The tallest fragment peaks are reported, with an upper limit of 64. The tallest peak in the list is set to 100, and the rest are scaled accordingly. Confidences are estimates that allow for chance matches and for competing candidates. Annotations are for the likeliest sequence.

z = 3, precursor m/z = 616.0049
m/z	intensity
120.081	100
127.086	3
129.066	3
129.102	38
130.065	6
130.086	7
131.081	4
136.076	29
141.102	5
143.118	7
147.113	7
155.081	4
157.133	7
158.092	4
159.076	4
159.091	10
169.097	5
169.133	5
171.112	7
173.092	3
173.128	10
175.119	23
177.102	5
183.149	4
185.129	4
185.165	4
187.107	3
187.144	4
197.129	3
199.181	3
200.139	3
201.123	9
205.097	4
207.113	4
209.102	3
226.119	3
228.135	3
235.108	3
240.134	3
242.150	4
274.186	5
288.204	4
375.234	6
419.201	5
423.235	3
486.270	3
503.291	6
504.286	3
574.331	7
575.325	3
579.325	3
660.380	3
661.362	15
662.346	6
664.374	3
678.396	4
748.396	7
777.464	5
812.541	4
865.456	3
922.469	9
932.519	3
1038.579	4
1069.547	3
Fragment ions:
| m/z | ion |
|---|---|
| 120.081 | imm(F) |
| 129.066 | int. GA |
| 131.081 | int. SA-CO |
| 143.118 | a2 |
| 157.133 | int. AI-CO |
| 158.092 | y1-NH3 |
| 159.076 | int. SA |
| 169.097 | int. SV-H2O |
| 171.112 | b2 |
| 173.128 | int. SL-CO |
| 175.119 | y1 |
| 177.102 | int. FG-CO |
| 185.129 | int. AI |
| 187.107 | int. SV |
| 201.123 | int. SL |
| 205.097 | int. FG |
| 207.113 | int. FS-CO |
| 235.108 | int. FS |
| 242.150 | b3 |
| 288.204 | y2 |
| 375.234 | y3 |
| 423.235 | int. HSVV |
| 486.270 | y4-NH3 |
| 503.291 | y4 |
| 574.331 | y5 |
| 579.325 | b6 |
| 660.380 | b7-H2O |
| 661.362 | y6 |
| 678.396 | b7 |
| 777.464 | b8 |
| 865.456 | y8 |
| 922.469 | y9 |
| 1038.579 | b11 |
| 1069.547 | y10 |
Sequences that fit:
1) IGAIHSVVFGGFSAQSLR, near certain
PTMs: none
Chemical formula: C84H132N24O23
Theoretical neutral mass: 1844.9897 Da
Mass error: +1.7 ppm
Cleavages seen: 14 of 17
Residues the ladder does not order: I1-G2, I4-S6

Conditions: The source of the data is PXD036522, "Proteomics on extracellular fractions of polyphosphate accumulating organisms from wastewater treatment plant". Experimental condition: organism: polyphosphate accumulating organism enrichment (Ca. Accumulibacter, Dechloromonas); material: extracellular polymeric substances of enrichment biomass; treatment: 13C-acetate labelling; medium: mineral medium with acetate and yeast extract; setting: anaerobic-aerobic sequencing batch reactor, end of aerobic phase; extract: alkaline EPS extraction (0.1 M NaOH, 80 °C). Digestion: trypsin. The instrument was Q Exactive, and the fragmentation method was HCD.